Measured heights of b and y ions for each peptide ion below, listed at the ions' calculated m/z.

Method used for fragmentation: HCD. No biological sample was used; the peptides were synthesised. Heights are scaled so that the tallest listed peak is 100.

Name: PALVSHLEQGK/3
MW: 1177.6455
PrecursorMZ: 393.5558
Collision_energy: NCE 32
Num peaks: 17
147.113 100 y1+
169.097 82 b2+
204.134 50 y2+
282.181 23 b3+
303.174 16 b6++
332.193 37 y3+
356.193 58 y6++
399.709 62 y7++
449.243 29 y8++
461.235 51 y4+
505.785 18 y9++
541.304 20 y10++
574.320 74 y5+
605.341 7 b6+
711.378 29 y6+
798.410 81 y7+
897.479 32 y8+

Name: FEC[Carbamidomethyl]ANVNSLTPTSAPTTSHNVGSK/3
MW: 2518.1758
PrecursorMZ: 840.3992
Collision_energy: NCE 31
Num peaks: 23
277.118 25 b2+
291.166 15 y3+
437.149 14 b3+
465.736 7 y9++
504.278 9 y5+
514.262 39 y10++
622.229 7 b5+
641.337 12 y6+
692.347 37 y14++
721.297 12 b6+
728.369 13 y7+
742.871 13 y15++
829.416 10 y8+
842.929 7 y17++
930.464 15 y9+
1027.517 100 y10+
1098.554 13 y11+
1185.586 21 y12+
1186.561 8 y23++
1286.634 10 y13+
1383.686 67 y14+
1484.734 18 y15+
1684.850 6 y17+

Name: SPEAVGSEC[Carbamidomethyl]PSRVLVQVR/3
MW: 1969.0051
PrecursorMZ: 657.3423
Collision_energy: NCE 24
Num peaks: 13
185.092 11 b2+
314.135 14 b3+
385.172 22 b4+
484.240 22 b5+
527.330 3 y9++
541.262 3 b6+
607.345 5 y10++
671.867 5 y11++
715.383 11 y12++
743.893 100 y13++
793.428 43 y14++
828.946 30 y15++
893.467 22 y16++

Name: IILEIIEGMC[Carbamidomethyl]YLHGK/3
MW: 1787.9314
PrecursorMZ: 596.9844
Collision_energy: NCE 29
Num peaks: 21
147.113 17 y1+
204.134 40 y2+
227.175 98 b2+
340.259 7 b3+
341.193 43 y3+
454.277 14 y4+
469.302 38 b4+
483.220 5 y8++
547.742 15 y9++
604.284 36 y10++
617.341 14 y5+
660.826 32 y11++
725.347 25 y12++
777.371 27 y6+
781.889 67 y13++
838.431 16 y14++
908.412 7 y7+
965.433 100 y8+
1094.476 94 y9+
1207.560 53 y10+
1320.644 21 y11+

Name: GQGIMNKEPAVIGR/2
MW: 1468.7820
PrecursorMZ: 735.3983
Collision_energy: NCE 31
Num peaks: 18
175.119 17 y1+
186.087 19 b2+
232.140 15 y2+
243.109 35 b3+
345.224 13 y3+
356.193 9 b4+
444.293 3 y4+
492.285 3 y9++
557.805 8 y10++
612.383 100 y6+
642.858 23 y12++
741.425 47 y7+
858.414 22 b8+
869.520 27 y8+
983.563 50 y9+
1114.604 59 y10+
1125.572 7 b11+
1284.709 12 y12+

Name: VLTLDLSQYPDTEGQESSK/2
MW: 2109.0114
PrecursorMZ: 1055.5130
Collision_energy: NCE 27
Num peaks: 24
147.113 2 y1+
213.160 8 b2+
234.145 3 y2+
314.207 12 b3+
321.177 8 y3+
427.292 2 b4+
450.219 6 y4+
542.318 17 b5+
578.278 2 y5+
635.299 13 y6+
655.403 8 b6+
742.435 3 b7+
764.342 5 y7+
865.390 10 y8+
870.493 6 b8+
980.417 3 y9+
1033.556 12 b9+
1077.469 100 y10+
1240.533 42 y11+
1368.591 11 y12+
1455.623 28 y13+
1568.708 8 y14+
1683.734 8 y15+
1796.818 1 y16+

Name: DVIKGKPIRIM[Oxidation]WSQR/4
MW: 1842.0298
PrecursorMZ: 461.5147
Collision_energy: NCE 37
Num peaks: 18
175.119 28 y1+
215.103 22 b2+
303.178 9 y2+
390.210 20 y3+
401.554 14 y9+++
496.758 11 y7++
505.957 27 y12+++
513.303 3 b5+
543.652 9 y13+++
553.300 28 y8++
576.289 14 y4+
601.827 100 y9++
634.381 9 b11++
665.874 9 y10++
694.385 77 y11++
723.324 2 y5+
758.432 11 y12++
836.408 2 y6+

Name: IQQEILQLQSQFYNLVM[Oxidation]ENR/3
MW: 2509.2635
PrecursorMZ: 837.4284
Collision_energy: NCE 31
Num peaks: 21
175.119 32 y1+
242.150 100 b2+
289.162 16 y2+
370.208 30 b3+
418.204 22 y3+
499.251 58 b4+
565.240 56 y4+
612.335 74 b5+
664.308 66 y5+
665.316 20 y10++
725.419 32 b6+
777.392 32 y6+
829.404 16 y13++
853.478 54 b7+
891.435 58 y7+
893.433 6 y14++
966.562 24 b8+
1054.499 64 y8+
1201.567 44 y9+
1329.626 12 y10+
1416.658 26 y11+

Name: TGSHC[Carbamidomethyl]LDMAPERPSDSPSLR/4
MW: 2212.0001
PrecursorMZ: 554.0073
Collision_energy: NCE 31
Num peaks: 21
159.076 1 b2+
175.119 2 y1+
236.648 2 y4++
386.158 8 b7++
414.214 13 y11+++
451.678 2 b8++
472.288 3 y4+
507.770 3 y9++
543.198 1 b5+
559.320 10 y5+
572.291 4 y10++
620.818 100 y11++
656.336 16 y12++
704.658 1 y19+++
721.856 9 y13++
771.309 18 b7+
779.370 4 y14++
858.432 3 y8+
902.349 8 b8+
915.927 1 y16++
973.387 2 b9+

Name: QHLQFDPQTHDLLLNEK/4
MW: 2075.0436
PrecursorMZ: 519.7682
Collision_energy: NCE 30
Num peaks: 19
147.113 14 y1+
254.137 3 b4++
266.125 8 b2+
276.155 6 y2+
379.209 20 b3+
390.198 12 y3+
436.570 23 y11+++
503.282 15 y4+
507.267 24 b4+
541.796 9 y9++
605.825 3 y10++
616.366 12 y5+
654.351 100 y11++
711.865 11 y12++
729.451 8 y6+
785.399 6 y13++
844.477 8 y7+
981.536 9 y8+
1082.584 14 y9+

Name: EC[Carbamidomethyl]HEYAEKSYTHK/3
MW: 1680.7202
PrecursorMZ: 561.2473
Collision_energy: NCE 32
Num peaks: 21
147.113 44 y1+
284.172 27 y2+
290.081 19 b2+
318.161 10 y5++
382.208 18 y6++
385.219 12 y3+
427.139 21 b3+
482.248 11 y8++
548.283 24 y4+
556.182 15 b4+
563.780 25 y9++
628.301 17 y10++
635.315 100 y5+
696.831 86 y11++
719.245 22 b5+
763.410 28 y6+
768.315 41 b12++
790.282 28 b6+
892.452 17 y7+
919.325 21 b7+
1126.553 14 y9+